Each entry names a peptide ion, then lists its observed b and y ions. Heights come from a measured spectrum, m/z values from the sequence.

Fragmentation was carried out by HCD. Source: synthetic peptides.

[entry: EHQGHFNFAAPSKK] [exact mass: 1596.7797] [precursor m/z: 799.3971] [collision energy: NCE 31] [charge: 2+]
# M/Z, INTENSITY, Annotation
147.1128, 10, y1
267.1088, 59, b2
275.2078, 16, y2
362.2398, 8, y3
395.1674, 34, b3
459.2926, 100, y4
530.3297, 20, y5
570.2545, 8, b10++
573.8063, 5, y10++
589.2477, 9, b5
601.3668, 14, y6
666.3464, 18, y12++
726.3444, 17, b13++
734.8759, 31, y13++
736.3162, 11, b6
748.4352, 14, y7
862.4781, 18, y8
997.4275, 11, b8
1009.5466, 27, y9
1068.4646, 28, b9
1139.5017, 61, b10
1146.6055, 19, y10
1203.6270, 50, y11
1331.6855, 24, y12

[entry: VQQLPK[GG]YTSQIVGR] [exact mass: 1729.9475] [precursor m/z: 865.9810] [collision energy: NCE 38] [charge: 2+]
# M/Z, INTENSITY, Annotation
175.1190, 8, y1
228.1343, 50, b2
232.1404, 8, y2
331.2088, 7, y3
356.1928, 33, b3
444.2929, 4, y4
469.2769, 2, b4
572.3515, 3, y5
583.3198, 1, y9++
631.8462, 24, y10++
659.3835, 10, y6
760.4312, 19, y7
923.4945, 33, y8
1165.6324, 12, y9
1262.6852, 100, y10
1375.7692, 13, y11
1503.8278, 8, y12

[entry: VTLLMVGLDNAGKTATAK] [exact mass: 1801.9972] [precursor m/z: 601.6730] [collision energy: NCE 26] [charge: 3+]
# M/Z, INTENSITY, Annotation
147.1128, 2, y1
201.1234, 24, b2
218.1499, 2, y2
314.2074, 8, b3
319.1976, 2, y3
427.2915, 8, b4
431.2431, 2, y9++
488.7565, 3, y10++
491.2824, 2, y5
545.2986, 6, y11++
558.3320, 5, b5
573.8093, 51, y12++
623.3435, 58, y13++
657.4004, 2, b6
676.3988, 4, y7
688.8638, 100, y14++
745.4058, 66, y15++
747.4359, 2, y8
793.4346, 1, b16++
801.9478, 72, y16++
852.4717, 23, y17++
861.4789, 4, y9
976.5058, 5, y10
1146.6113, 6, y12
1245.6797, 2, y13

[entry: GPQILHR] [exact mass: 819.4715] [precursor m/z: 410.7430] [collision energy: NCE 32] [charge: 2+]
# M/Z, INTENSITY, Annotation
155.0815, 30, b2
175.1190, 57, y1
283.1401, 25, b3
312.1779, 41, y2
333.7059, 1, y5++
382.2323, 24, y6++
396.2242, 7, b4
425.2619, 84, y3
509.3082, 2, b5
538.3460, 100, y4
646.3671, 2, b6
666.4045, 72, y5

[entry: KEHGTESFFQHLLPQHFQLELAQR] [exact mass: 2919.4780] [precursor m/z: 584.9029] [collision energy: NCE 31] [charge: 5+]
# M/Z, INTENSITY, Annotation
175.1190, 27, y1
187.6110, 1, y3++
198.1055, 8, b3++
226.6162, 4, b4++
244.1530, 2, y4++
258.1448, 5, b2
277.1401, 17, b5++
303.1775, 20, y2
341.6614, 17, b6++
374.2146, 55, y3
385.1774, 8, b7++
395.2037, 13, b3
443.5388, 17, b11+++
452.2252, 3, b4
458.7116, 13, b8++
481.2335, 8, b12+++
487.2987, 60, y4
502.7798, 3, y8++
518.9282, 3, b13+++
532.2458, 12, b9++
553.2729, 8, b5
571.3093, 42, y9++
577.3214, 18, y14+++
593.9653, 3, b15+++
596.2751, 19, b10++
616.3413, 50, y5
635.3386, 5, y10++
639.6516, 4, b16+++
664.8046, 26, b11++
669.0304, 10, y16+++
682.3155, 7, b6
683.8649, 100, y11++
688.6744, 4, b17+++
718.0532, 10, y17+++
721.3466, 17, b12++
729.4254, 56, y6
731.3606, 15, b18+++
740.4070, 50, y12++
747.0639, 28, y18+++
769.0553, 6, b19+++
777.8886, 18, b13++
790.0781, 8, y19+++
796.9490, 16, y13++
812.0695, 5, b20+++
826.4150, 3, b14++
849.7642, 3, b21+++
857.4839, 47, y7
865.4785, 16, y14++
890.4443, 12, b15++
916.4159, 5, b8
931.4683, 2, y23+++
958.9738, 3, b16++
1004.5524, 31, y8
1063.4844, 4, b9
1141.6113, 14, y9
1191.5430, 6, b10
1269.6698, 3, y10
1366.7227, 8, y11

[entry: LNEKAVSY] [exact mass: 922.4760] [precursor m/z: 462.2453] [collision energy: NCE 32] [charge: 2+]
# M/Z, INTENSITY, Annotation
182.0812, 100, y1
228.1343, 20, b2
269.1132, 53, y2
357.1768, 12, b3
485.2718, 4, b4
556.3090, 18, b5
567.3137, 14, y5
655.3774, 11, b6
696.3563, 16, y6
742.4094, 5, b7
810.3992, 22, y7

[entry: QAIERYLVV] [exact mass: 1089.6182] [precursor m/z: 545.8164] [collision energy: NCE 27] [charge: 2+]
# M/Z, INTENSITY, Annotation
118.0863, 52, y1
200.1030, 39, b2
217.1547, 83, y2
313.1870, 15, b3
330.2387, 4, y3
381.2007, 17, b6++
437.7427, 57, b7++
487.2769, 46, b8++
598.3307, 6, b5
649.4032, 17, y5
761.3940, 15, b6
778.4457, 52, y6
874.4781, 91, b7
891.5298, 100, y7
962.5670, 22, y8
973.5466, 37, b8

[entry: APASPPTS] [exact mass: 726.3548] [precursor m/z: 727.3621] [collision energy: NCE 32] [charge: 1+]
# M/Z, INTENSITY, Annotation
169.0972, 3, b2
207.0975, 2, y2
240.1343, 2, b3
304.1503, 12, y3
327.1663, 4, b4
401.2031, 100, y4
424.2191, 3, b5
488.2351, 7, y5
622.3195, 2, b7
656.3250, 2, y7

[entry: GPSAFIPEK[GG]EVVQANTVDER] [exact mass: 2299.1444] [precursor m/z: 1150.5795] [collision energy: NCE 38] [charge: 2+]
# M/Z, INTENSITY, Annotation
155.0815, 8, b2
175.1190, 23, y1
242.1135, 16, b3
304.1616, 100, y2
313.1506, 19, b4
419.1885, 7, y3
460.2191, 26, b5
518.2569, 4, y4
619.3046, 7, y5
733.3475, 15, y6
804.3846, 27, y7
864.4316, 4, y14++
932.4432, 29, y8
1031.5116, 32, y9
1130.5801, 31, y10
1259.6227, 26, y11
1501.7605, 15, y12
1630.8031, 5, y13
1727.8558, 87, y14
1840.9399, 7, y15

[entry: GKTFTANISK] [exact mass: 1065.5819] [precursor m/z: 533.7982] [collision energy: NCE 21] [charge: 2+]
# M/Z, INTENSITY, Annotation
186.1237, 67, b2
633.3566, 22, y6
780.4250, 33, y7
881.4727, 100, y8

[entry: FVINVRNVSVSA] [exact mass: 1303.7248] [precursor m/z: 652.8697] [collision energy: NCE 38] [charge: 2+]
# M/Z, INTENSITY, Annotation
177.0870, 100, y2
247.1441, 83, b2
276.1554, 3, y3
360.2282, 6, b3
422.2454, 5, b7++
474.2711, 7, b4
573.3395, 3, b5
608.3458, 3, b11++
729.4406, 10, b6
732.3999, 16, y7
831.4683, 12, y8
843.4835, 23, b7
942.5519, 13, b8
945.5112, 45, y9
1029.5840, 48, b9
1058.5953, 78, y10
1128.6523, 12, b10
1157.6637, 7, y11